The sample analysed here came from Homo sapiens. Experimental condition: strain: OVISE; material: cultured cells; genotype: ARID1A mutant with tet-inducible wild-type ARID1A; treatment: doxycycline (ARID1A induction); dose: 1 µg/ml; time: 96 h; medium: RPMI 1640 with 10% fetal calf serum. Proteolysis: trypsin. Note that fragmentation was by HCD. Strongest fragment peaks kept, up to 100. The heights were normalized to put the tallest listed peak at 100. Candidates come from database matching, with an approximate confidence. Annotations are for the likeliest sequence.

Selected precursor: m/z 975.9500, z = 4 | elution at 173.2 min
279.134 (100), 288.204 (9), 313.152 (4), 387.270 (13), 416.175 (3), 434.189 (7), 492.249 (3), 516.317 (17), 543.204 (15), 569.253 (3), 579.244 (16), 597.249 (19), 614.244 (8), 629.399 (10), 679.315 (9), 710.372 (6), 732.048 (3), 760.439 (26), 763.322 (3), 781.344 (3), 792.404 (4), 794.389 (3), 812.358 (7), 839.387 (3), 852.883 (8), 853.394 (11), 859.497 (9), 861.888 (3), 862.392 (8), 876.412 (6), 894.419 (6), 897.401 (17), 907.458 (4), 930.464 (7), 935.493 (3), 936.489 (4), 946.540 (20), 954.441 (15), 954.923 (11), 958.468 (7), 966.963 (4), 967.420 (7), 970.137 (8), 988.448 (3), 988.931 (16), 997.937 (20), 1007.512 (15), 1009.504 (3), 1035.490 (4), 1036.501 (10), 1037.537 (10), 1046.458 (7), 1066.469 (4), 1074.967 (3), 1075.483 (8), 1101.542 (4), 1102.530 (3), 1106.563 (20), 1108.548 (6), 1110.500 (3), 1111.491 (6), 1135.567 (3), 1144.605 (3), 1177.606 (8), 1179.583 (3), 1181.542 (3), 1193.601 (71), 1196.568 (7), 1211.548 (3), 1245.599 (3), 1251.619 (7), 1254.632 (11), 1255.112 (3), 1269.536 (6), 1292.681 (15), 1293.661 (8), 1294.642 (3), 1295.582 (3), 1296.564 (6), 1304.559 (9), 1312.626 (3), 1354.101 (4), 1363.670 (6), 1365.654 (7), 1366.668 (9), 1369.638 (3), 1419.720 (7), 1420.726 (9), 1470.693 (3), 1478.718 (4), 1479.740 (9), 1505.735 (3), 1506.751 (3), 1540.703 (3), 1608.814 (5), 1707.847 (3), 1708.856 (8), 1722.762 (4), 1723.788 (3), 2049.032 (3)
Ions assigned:
- y(2), 288.20
- internal SPGA, 313.15
- y(3), 387.27
- y(4), 516.32
- internal PGASDD, 543.20
- b(11)²⁺, 569.25
- y(5), 629.40
- b(7), 679.32
- y(6), 760.44
- b(8), 792.40
- b(15)²⁺, 812.36
- b(16)-H2O²⁺, 852.88
- y(7), 859.50
- b(16)²⁺, 861.89
- b(16)²⁺ 13C, 862.39
- y(16)²⁺, 876.41
- b(17)²⁺, 897.40
- y(8), 946.54
- b(18)²⁺, 954.44
- y(19)-NH3²⁺, 988.45
- b(19)-H2O²⁺, 988.93
- b(19)²⁺, 997.94
- b(20)²⁺, 1046.46
- b(21)-NH3²⁺, 1066.47
- b(21)²⁺, 1074.97
- y(9), 1106.56
- b(22)²⁺, 1110.50
- y(10), 1193.60
- b(24)²⁺, 1211.55
- y(11), 1292.68
- b(26)²⁺, 1304.56
- b(27)²⁺, 1354.10
- y(13), 1478.72
- b(16), 1722.76
First choice: DGAQHAVLANC[+57.0215]HFDSVANSPGASDDAVSC[+57.0215]SVMLEVLR selected as M+1 90%
Theoretical neutral mass: 3898.7673 Da
Explained intensity: 44%
Bonds covered: 22 of 36
Source protein: Endoplasmic reticulum metallopeptidase 1 (ERMP1, Q7Z2K6)
Protein's organism: Homo sapiens
Measured neutral mass: 3899.771 Da (M+1 peak)
Stretches of unproven order: D1-V7, A9-C11, H12-S15, S23-D24, D25-A26, L36-R37